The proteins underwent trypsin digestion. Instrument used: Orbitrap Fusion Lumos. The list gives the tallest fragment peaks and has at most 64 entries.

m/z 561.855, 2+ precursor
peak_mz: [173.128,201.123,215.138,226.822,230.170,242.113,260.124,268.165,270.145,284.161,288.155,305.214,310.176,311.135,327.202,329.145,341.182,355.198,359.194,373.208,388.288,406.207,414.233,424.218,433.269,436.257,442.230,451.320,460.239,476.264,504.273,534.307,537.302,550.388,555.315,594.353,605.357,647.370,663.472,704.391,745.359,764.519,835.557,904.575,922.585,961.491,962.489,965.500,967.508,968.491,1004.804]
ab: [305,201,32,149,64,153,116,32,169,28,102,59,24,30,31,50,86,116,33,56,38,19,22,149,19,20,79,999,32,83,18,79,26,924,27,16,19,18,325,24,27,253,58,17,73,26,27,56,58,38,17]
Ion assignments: a2+ = 173.128, b2+ = 201.123, internal TL = 215.138, internal SAT-H2O = 242.113, internal SAT = 260.124, b3-H2O+ = 270.145, b3+ = 288.155, intact tag = 305.214, b4-H2O+ = 341.182, b4+ = 359.194, internal ISAT = 373.208, b5-H2O+ = 442.230, y1+ = 451.320, b5+ = 460.239, y2+ = 550.388, b6-H2O+ = 555.315, y3+ = 663.472, y4+ = 764.519, y5+ = 835.557, y6-H2O+ = 904.575, y6+ = 922.585
Best candidate: SISATLVK(+304.21)
Certainty: secure, 99%
Could also be: none
Calculated mass: 1121.6981 Da
Explained intensity: 76%
Bonds covered: 6 of 7
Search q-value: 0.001
Protein: Elongation factor Ts (tsf, P61331)
Order not fixed by the main ion series: S1-I2